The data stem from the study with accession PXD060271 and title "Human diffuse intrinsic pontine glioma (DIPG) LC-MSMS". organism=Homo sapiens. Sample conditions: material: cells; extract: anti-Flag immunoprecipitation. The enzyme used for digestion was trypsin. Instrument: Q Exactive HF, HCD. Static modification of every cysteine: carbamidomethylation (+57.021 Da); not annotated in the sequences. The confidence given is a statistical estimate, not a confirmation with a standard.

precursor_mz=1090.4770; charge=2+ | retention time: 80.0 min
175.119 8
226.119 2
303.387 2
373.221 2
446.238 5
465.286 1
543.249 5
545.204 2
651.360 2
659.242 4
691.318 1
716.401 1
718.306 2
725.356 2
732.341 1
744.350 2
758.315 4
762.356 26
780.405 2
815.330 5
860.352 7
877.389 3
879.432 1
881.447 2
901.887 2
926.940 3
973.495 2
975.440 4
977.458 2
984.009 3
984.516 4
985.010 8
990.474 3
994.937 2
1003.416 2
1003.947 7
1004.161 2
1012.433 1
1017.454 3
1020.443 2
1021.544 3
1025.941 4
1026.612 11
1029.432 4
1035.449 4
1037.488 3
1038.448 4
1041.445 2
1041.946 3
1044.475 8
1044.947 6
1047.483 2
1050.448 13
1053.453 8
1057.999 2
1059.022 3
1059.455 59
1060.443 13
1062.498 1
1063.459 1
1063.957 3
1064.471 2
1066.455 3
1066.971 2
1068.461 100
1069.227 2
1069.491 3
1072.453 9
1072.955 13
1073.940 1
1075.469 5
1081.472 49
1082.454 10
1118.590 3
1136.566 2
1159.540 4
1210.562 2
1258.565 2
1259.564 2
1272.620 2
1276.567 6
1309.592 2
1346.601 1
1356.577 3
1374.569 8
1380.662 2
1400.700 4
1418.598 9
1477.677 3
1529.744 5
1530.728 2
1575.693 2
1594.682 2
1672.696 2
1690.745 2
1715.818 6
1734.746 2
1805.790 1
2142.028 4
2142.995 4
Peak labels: -
Plausible peptides: none found
Measured neutral mass: 2178.939 Da